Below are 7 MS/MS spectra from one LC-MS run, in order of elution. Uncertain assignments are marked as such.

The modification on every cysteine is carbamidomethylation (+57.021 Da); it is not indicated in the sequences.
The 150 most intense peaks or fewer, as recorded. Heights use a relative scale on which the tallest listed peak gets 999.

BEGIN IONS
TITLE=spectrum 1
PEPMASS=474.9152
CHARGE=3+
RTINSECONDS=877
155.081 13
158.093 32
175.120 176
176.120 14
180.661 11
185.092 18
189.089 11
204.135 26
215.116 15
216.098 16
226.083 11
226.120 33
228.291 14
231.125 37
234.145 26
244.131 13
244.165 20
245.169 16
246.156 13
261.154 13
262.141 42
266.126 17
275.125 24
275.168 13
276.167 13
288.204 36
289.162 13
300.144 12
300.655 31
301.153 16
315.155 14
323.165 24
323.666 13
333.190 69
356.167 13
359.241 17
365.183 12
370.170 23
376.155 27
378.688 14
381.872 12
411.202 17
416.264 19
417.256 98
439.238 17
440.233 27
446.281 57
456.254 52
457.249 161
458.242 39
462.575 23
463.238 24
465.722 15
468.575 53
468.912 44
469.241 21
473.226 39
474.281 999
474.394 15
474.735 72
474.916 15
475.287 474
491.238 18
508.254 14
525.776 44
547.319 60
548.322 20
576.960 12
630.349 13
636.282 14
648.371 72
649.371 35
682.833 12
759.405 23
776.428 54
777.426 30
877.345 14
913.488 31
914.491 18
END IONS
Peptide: ENKHHQTTLGTR as its M+1 isotope
Conf.: 0.99
Fragment annotation: 158.093 [y1-NH3]; 175.120 [y1]; 216.098 [a2]; 226.083 [b2-H2O]; 266.126 [internal HQ]; 275.125 [internal HH]; 276.167 [y2]; 333.190 [y3]; 378.688 [b6-H2O 2+]; 446.281 [y4]; 457.249 [y8 2+]; 468.575 [p-H2O 3+]; 468.912 [p-H2O 3+ isotope]; 491.238 [b4-H2O]; 525.776 [y9 2+]; 547.319 [y5]; 548.322 [y5 isotope]; 648.371 [y6]; 649.371 [y6 isotope]; 759.405 [y7-NH3]; 776.428 [y7]; 777.426 [y7 isotope]; 913.488 [y8]; 914.491 [y8 isotope]

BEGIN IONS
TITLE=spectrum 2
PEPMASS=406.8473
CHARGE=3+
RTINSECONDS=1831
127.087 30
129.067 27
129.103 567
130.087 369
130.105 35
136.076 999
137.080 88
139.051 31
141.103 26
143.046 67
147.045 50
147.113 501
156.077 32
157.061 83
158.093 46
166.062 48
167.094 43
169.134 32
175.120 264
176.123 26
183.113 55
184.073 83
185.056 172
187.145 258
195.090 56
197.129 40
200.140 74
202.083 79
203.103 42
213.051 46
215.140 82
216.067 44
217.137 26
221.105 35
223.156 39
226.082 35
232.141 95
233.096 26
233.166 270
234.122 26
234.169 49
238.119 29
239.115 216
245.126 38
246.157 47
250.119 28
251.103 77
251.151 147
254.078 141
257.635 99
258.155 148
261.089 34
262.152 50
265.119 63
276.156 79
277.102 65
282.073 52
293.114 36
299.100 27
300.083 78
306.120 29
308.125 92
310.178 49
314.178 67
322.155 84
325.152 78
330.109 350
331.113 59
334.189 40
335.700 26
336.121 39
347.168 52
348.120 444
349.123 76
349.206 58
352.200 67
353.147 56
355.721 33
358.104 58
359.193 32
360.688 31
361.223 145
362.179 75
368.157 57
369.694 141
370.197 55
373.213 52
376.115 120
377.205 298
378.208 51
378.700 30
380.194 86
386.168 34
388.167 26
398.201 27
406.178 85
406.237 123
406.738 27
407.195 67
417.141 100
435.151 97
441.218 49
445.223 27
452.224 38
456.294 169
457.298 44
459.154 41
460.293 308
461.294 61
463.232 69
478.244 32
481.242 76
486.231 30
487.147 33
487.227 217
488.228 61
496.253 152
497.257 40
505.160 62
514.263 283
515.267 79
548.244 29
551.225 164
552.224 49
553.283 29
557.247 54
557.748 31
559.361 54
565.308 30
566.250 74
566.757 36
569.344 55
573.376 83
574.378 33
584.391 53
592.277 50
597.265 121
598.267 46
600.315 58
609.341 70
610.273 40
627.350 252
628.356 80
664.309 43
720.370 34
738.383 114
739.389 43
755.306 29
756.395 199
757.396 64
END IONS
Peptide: SN[Ammonia-loss]DYELHTEK
Conf.: 0.65
Fragment annotation: 129.103 [y1-H2O]; 130.087 [y1-NH3]; 130.105 [y1-H2O isotope]; 136.076 [immonium Y]; 137.080 [immonium Y isotope]; 147.113 [y1]; 157.061 [a2]; 185.056 [b2]; 257.635 [y4 2+]; 276.156 [y2]; 282.073 [b3-H2O]; 300.083 [b3]; 314.178 [y5 2+]; 334.189 [internal LHT-H2O]; 352.200 [internal LHT]; 359.193 [y3-H2O]; 368.157 [internal HTE]; 369.694 [y6-H2O 2+]; 370.197 [y6-H2O 2+ isotope]; 376.115 [internal N[Ammonia-loss]DY]; 377.205 [y3]; 378.208 [y3 isotope]; 378.700 [y6 2+]; 380.194 [internal ELH]; 481.242 [internal ELHT]; 496.253 [y4-H2O]; 497.257 [y4-H2O isotope]; 505.160 [internal N[Ammonia-loss]DYE]; 514.263 [y4]; 515.267 [y4 isotope]; 557.247 [y9-H2O 2+]; 557.748 [y9-H2O 2+ isotope]; 566.250 [y9 2+]; 566.757 [y9 2+ isotope]; 609.341 [y5-H2O]; 627.350 [y5]; 628.356 [y5 isotope]; 738.383 [y6-H2O]; 739.389 [y6-H2O isotope]; 756.395 [y6]; 757.396 [y6 isotope]

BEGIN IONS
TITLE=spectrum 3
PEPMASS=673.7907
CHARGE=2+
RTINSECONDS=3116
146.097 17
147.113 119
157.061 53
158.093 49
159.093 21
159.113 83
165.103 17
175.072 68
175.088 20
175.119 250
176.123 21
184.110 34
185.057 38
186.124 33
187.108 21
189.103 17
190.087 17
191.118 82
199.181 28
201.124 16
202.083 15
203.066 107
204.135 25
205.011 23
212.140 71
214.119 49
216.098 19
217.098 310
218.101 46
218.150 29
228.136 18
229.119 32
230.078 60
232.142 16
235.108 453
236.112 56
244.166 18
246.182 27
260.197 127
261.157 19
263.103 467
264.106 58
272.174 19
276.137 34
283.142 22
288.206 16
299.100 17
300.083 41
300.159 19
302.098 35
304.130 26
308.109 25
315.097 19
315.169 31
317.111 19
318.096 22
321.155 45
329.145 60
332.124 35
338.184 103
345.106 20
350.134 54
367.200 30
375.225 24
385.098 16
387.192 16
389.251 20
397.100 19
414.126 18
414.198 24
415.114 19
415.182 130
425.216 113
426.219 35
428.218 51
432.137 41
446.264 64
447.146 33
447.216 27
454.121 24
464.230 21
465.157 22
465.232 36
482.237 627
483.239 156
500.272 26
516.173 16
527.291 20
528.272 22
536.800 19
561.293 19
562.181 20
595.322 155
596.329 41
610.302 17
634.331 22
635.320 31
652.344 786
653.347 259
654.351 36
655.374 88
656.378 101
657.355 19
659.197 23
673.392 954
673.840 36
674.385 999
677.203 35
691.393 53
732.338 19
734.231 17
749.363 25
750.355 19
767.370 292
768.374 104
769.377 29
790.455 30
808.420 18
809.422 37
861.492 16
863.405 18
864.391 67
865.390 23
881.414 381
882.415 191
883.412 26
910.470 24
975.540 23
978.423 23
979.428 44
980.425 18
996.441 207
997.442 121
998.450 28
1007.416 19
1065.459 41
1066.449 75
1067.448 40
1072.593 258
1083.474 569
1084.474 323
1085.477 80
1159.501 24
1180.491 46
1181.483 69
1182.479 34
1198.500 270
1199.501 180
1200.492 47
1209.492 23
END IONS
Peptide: FDSDNDGLGSYR as its M+1 isotope
Conf.: 0.99
Fragment annotation: 158.093 [y1-NH3]; 175.072 [internal DS-CO]; 175.119 [y1]; 176.123 [y1 isotope]; 185.057 [internal DS-H2O]; 202.083 [internal DN-CO]; 203.066 [internal DS]; 228.136 [internal GLG]; 230.078 [internal DN]; 235.108 [a2]; 236.112 [a2 isotope]; 263.103 [b2]; 264.106 [b2 isotope]; 299.100 [internal SDN-H2O]; 300.083 [internal DSD-H2O]; 315.169 [internal GLGS]; 317.111 [internal SDN]; 318.096 [internal DSD]; 321.155 [y2-NH3]; 332.124 [b3-H2O]; 338.184 [y2]; 345.106 [internal DND]; 350.134 [b3]; 425.216 [y3]; 426.219 [y3 isotope]; 432.137 [internal DSDN]; 464.230 [y4-H2O]; 482.237 [y4]; 483.239 [y4 isotope]; 562.181 [b5-NH3]; 595.322 [y5]; 596.329 [y5 isotope]; 634.331 [y6-H2O]; 635.320 [y6-NH3]; 652.344 [y6]; 653.347 [y6 isotope]; 654.351 [y6 2nd isotope]; 677.203 [b6-NH3]; 734.231 [b7-NH3]; 749.363 [y7-H2O]; 767.370 [y7]; 768.374 [y7 isotope]; 769.377 [y7 2nd isotope]; 863.405 [y8-H2O]; 864.391 [y8-NH3]; 865.390 [y8-NH3 isotope]; 881.414 [y8]; 882.415 [y8 isotope]; 883.412 [y8 2nd isotope]; 978.423 [y9-H2O]; 979.428 [y9-H2O isotope]; 980.425 [y9-H2O 2nd isotope]; 996.441 [y9]; 997.442 [y9 isotope]; 998.450 [y9 2nd isotope]; 1065.459 [y10-H2O]; 1066.449 [y10-NH3]; 1067.448 [y10-NH3 isotope]; 1083.474 [y10]; 1084.474 [y10 isotope]; 1085.477 [y10 2nd isotope]; 1180.491 [y11-H2O]; 1181.483 [y11-NH3]; 1182.479 [y11-NH3 isotope]; 1198.500 [y11]; 1199.501 [y11 isotope]

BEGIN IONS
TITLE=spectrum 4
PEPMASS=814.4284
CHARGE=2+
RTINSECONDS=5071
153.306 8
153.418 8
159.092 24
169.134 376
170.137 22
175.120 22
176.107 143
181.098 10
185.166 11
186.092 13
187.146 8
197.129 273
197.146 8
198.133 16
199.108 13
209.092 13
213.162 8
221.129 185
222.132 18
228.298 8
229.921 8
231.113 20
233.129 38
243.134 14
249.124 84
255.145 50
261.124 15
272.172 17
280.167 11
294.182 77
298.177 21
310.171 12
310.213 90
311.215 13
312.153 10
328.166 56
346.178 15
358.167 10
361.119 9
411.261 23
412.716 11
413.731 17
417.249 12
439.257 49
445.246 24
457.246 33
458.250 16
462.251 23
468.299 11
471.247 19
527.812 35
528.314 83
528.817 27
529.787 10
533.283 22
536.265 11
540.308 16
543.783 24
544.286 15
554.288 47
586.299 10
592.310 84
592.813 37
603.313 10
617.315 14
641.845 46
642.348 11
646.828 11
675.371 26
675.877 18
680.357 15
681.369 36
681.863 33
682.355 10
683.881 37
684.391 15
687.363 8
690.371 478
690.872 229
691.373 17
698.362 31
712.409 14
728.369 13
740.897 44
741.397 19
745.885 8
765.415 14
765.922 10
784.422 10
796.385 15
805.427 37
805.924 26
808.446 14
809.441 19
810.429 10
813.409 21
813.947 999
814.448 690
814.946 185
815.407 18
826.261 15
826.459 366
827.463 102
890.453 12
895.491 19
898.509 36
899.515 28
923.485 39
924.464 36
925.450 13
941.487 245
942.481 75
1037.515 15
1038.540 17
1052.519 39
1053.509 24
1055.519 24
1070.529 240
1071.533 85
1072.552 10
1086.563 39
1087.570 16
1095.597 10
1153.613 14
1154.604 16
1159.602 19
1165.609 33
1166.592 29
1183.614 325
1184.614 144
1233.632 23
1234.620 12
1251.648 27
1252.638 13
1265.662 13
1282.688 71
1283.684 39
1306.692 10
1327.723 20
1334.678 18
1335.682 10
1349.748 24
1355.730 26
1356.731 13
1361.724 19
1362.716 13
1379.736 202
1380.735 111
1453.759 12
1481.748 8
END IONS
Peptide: FTPVLEN[Deamidated]NRVYFK
Conf.: 0.99
Fragment annotation: 169.134 [internal PV-CO]; 170.137 [internal PV-CO isotope]; 181.098 [internal TP-H2O]; 185.166 [internal VL-CO]; 197.129 [internal PV]; 198.133 [internal PV isotope]; 199.108 [internal TP]; 213.162 [internal VL]; 221.129 [a2]; 222.132 [a2 isotope]; 231.113 [b2-H2O]; 243.134 [internal LE]; 249.124 [b2]; 280.167 [internal TPV-H2O]; 294.182 [y2]; 298.177 [internal TPV]; 310.213 [internal PVL]; 311.215 [internal PVL isotope]; 328.166 [b3-H2O]; 346.178 [b3]; 411.261 [internal TPVL]; 413.731 [y6 2+]; 417.249 [a4]; 439.257 [internal PVLE]; 445.246 [b4]; 457.246 [y3]; 458.250 [y3 isotope]; 471.247 [y7 2+]; 533.283 [internal NRVY]; 554.288 [internal PVLEN[Deamidated]]; 592.310 [y9 2+]; 592.813 [y9 2+ isotope]; 641.845 [y10 2+]; 642.348 [y10 2+ isotope]; 681.369 [y11-H2O 2+]; 690.371 [y11 2+]; 690.872 [y11 2+ isotope]; 691.373 [y11 2+ 2nd isotope]; 712.409 [y5]; 740.897 [y12 2+]; 741.397 [y12 2+ isotope]; 805.427 [p-H2O 2+]; 805.924 [p-H2O 2+ isotope]; 826.459 [y6]; 827.463 [y6 isotope]; 924.464 [y7-NH3]; 941.487 [y7]; 1052.519 [y8-H2O]; 1053.509 [y8-NH3]; 1055.519 [b9-NH3]; 1070.529 [y8]; 1071.533 [y8 isotope]; 1072.552 [b9]; 1153.613 [b10-H2O]; 1165.609 [y9-H2O]; 1166.592 [y9-NH3]; 1183.614 [y9]; 1184.614 [y9 isotope]; 1265.662 [y10-NH3]; 1282.688 [y10]; 1283.684 [y10 isotope]; 1306.692 [a11]; 1334.678 [b11]; 1335.682 [b11 isotope]; 1361.724 [y11-H2O]; 1362.716 [y11-H2O isotope]; 1379.736 [y11]; 1380.735 [y11 isotope]; 1453.759 [a12]; 1481.748 [b12]

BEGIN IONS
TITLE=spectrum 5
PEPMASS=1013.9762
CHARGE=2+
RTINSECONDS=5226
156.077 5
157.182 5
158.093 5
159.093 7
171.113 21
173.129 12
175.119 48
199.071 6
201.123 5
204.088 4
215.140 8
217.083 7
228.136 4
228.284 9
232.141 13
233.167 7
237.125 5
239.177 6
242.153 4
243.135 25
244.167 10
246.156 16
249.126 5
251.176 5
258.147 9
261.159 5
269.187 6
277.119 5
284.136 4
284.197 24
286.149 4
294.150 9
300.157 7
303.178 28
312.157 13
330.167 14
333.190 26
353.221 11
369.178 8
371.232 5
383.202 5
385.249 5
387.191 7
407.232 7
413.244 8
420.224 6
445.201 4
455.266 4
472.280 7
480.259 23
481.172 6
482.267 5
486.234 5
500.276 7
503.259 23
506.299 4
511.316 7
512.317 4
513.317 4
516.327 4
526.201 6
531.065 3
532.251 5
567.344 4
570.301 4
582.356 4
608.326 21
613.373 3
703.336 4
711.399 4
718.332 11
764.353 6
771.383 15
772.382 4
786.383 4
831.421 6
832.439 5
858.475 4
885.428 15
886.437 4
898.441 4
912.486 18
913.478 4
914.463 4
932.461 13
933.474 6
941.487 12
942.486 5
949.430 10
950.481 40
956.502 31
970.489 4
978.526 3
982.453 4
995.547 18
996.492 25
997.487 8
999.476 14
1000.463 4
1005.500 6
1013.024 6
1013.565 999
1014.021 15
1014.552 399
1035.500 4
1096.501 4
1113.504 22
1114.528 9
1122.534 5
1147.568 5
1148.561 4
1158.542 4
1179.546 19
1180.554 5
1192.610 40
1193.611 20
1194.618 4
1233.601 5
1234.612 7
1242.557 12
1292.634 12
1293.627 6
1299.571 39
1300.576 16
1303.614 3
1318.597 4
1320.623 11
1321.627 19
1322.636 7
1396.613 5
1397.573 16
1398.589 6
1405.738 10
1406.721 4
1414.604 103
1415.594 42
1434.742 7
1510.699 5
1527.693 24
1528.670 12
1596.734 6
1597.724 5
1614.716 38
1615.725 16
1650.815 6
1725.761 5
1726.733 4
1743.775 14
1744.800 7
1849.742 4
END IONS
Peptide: GILESLN[Deamidated]GENNNYQFSAR
Conf.: 0.99
Fragment annotation: 158.093 [y1-NH3]; 171.113 [b2]; 173.129 [internal SL-CO]; 175.119 [y1]; 199.071 [internal ES-H2O]; 201.123 [internal SL]; 215.140 [internal LE-CO]; 217.083 [internal ES]; 243.135 [internal LE]; 246.156 [y2]; 284.197 [b3]; 312.157 [internal LES-H2O]; 330.167 [internal LES]; 333.190 [y3]; 385.249 [a4]; 413.244 [b4]; 472.280 [a5]; 480.259 [y4]; 482.267 [b5-H2O]; 500.276 [b5]; 608.326 [y5]; 764.353 [y13 2+]; 771.383 [y6]; 772.382 [y6 isotope]; 885.428 [y7]; 886.437 [y7 isotope]; 914.463 [b9]; 982.453 [y8-NH3]; 999.476 [y8]; 1096.501 [y9-NH3]; 1113.504 [y9]; 1242.557 [y10]; 1299.571 [y11]; 1300.576 [y11 isotope]; 1396.613 [y12-H2O]; 1397.573 [y12-NH3]; 1414.604 [y12]; 1527.693 [y13]; 1596.734 [y14-H2O]; 1614.716 [y14]; 1615.725 [y14 isotope]; 1725.761 [y15-H2O]; 1726.733 [y15-NH3]; 1743.775 [y15]

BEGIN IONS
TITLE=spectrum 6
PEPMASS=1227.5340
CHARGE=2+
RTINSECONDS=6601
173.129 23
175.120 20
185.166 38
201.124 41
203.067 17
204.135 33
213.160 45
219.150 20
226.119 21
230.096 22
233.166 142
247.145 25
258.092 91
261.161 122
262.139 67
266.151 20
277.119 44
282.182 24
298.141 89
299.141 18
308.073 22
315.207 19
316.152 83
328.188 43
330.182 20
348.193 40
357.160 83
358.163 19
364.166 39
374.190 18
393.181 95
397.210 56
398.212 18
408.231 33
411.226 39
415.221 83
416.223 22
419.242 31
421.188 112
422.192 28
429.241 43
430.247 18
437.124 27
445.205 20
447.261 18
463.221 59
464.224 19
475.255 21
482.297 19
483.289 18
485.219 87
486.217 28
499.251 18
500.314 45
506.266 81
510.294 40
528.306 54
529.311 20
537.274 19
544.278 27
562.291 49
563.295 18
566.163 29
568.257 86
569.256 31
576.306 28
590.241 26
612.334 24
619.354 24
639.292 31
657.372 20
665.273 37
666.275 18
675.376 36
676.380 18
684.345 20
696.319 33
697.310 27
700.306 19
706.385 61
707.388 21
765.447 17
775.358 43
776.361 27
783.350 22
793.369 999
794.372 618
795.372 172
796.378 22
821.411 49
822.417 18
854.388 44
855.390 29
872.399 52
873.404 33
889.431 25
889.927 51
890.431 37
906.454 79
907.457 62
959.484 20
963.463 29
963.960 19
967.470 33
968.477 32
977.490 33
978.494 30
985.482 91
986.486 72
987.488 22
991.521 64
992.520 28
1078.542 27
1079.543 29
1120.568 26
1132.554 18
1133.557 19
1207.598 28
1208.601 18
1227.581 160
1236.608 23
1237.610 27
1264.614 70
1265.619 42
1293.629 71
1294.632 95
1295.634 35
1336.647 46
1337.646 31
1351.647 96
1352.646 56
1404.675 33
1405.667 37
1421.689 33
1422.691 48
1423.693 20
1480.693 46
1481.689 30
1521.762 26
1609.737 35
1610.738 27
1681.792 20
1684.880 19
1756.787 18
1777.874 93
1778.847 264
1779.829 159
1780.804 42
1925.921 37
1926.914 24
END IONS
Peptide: FIFECM[Oxidation]EESGSEGLDSLLMDK as its M+1 isotope
Conf.: 0.99
Fragment annotation: 233.166 [a2]; 261.161 [b2]; 262.139 [y2]; 393.181 [y3]; 408.231 [b3]; 506.266 [y4]; 537.274 [b4]; 619.354 [y5]; 697.310 [b5]; 706.385 [y6]; 707.388 [y6 isotope]; 821.411 [y7]; 822.417 [y7 isotope]; 991.521 [y9]; 992.520 [y9 isotope]; 1120.568 [y10]; 1207.598 [y11]; 1208.601 [y11 isotope]; 1264.614 [y12]; 1265.619 [y12 isotope]; 1351.647 [y13]; 1352.646 [y13 isotope]; 1480.693 [y14]; 1481.689 [y14 isotope]; 1609.737 [y15]; 1610.738 [y15 isotope]; 1756.787 [y16]

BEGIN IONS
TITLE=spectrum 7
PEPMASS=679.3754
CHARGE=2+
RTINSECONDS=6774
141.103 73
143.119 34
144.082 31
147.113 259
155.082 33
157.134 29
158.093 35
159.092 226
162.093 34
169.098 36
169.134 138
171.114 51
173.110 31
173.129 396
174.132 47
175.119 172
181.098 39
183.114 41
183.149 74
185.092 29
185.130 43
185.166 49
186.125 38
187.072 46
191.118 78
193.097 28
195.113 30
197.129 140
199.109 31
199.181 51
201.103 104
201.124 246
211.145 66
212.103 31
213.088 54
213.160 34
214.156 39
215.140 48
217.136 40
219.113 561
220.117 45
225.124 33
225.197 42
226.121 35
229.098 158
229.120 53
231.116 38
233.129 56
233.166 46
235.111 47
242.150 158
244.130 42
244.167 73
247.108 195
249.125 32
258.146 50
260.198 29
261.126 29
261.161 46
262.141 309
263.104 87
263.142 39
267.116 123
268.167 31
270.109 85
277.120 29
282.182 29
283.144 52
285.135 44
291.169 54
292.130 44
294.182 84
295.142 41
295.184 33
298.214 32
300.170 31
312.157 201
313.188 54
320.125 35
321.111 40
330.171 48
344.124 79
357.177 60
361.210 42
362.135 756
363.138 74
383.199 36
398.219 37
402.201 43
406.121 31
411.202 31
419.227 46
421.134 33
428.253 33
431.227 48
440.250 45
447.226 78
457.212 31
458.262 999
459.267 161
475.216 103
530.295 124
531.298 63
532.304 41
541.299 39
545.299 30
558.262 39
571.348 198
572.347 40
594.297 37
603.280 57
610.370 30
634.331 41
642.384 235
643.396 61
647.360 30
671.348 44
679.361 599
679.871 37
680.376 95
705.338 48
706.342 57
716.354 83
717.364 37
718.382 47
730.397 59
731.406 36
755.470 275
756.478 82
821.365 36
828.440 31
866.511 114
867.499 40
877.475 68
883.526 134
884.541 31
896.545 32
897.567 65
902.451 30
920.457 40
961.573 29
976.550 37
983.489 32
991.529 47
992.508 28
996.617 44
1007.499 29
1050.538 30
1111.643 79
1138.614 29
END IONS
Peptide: [Acetyl]-GFDLQLALPVDK
Conf.: 0.85
Fragment annotation: 147.113 [y1]; 157.134 [internal LA-CO]; 169.134 [internal PV-CO]; 183.149 [internal LP-CO]; 185.130 [internal LA]; 197.129 [internal PV]; 201.124 [internal DL-CO]; 211.145 [internal LP]; 214.156 [internal LQ-CO]; 219.113 [a2]; 220.117 [a2 isotope]; 229.098 [b2-H2O]; 229.120 [internal DL]; 235.111 [internal FD-CO]; 242.150 [internal LQ]; 244.130 [y2-H2O]; 247.108 [b2]; 262.141 [y2]; 263.104 [internal FD]; 263.142 [y2 isotope]; 282.182 [internal ALP]; 298.214 [internal LAL]; 312.157 [internal PVD]; 313.188 [internal QLA]; 344.124 [b3-H2O]; 357.177 [internal DLQ]; 361.210 [y3]; 362.135 [b3]; 363.138 [b3 isotope]; 440.250 [y4-H2O]; 447.226 [a4]; 457.212 [b4-H2O]; 458.262 [y4]; 459.267 [y4 isotope]; 475.216 [b4]; 571.348 [y5]; 572.347 [y5 isotope]; 603.280 [b5]; 642.384 [y6]; 755.470 [y7]; 756.478 [y7 isotope]; 883.526 [y8]; 996.617 [y9]; 1111.643 [y10]

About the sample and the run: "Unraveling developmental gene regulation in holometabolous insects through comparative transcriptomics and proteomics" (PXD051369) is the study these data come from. The sample material stems from Bombyx mori. For digestion, trypsin was used. MS/MS on Orbitrap Exploris 480, fragmentation by HCD.